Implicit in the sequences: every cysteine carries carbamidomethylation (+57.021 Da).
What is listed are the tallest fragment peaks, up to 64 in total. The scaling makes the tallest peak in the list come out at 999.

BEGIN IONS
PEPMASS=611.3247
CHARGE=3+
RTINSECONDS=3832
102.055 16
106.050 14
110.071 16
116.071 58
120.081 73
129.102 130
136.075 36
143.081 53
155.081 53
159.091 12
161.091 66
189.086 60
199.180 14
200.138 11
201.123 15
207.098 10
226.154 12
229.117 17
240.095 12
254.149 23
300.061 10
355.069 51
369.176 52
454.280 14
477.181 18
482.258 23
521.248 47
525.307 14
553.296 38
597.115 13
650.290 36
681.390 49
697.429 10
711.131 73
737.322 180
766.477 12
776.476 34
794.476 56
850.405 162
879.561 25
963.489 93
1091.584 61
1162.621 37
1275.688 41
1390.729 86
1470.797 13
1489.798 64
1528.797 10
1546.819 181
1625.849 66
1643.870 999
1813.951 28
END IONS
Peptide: STPGVDLAKILSEMRSQ
Estimated confidence: 0.99
Modified residues: none
Formula: C77H134N22O27S
Mass error: +0.7 ppm
Order not fixed by the main ion series: S1-T2, D6-L7, M14-Q17
Matched peaks:
y4: 521.248
y5: 650.290
y6: 737.322
y7: 850.405
y8: 963.489
y9: 1091.584
y10: 1162.621
y12: 1390.729
y13: 1489.798
y14: 1546.819
y15: 1643.870
b2: 189.086
y14-18: 1528.797
y15-18: 1625.849
a2: 161.091
internal PG: 155.081
internal AK: 200.138
internal LS: 201.123
internal DL: 229.117
internal PGV: 254.149
internal PGVD: 369.176
internal PGVDL: 482.258
internal PGVDLA: 553.296
imm. E: 102.055

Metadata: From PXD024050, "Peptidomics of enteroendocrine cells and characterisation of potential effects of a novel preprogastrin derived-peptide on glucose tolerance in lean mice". Species: Mus musculus. Enzyme: none (no digestion step). Data acquired on Q Exactive.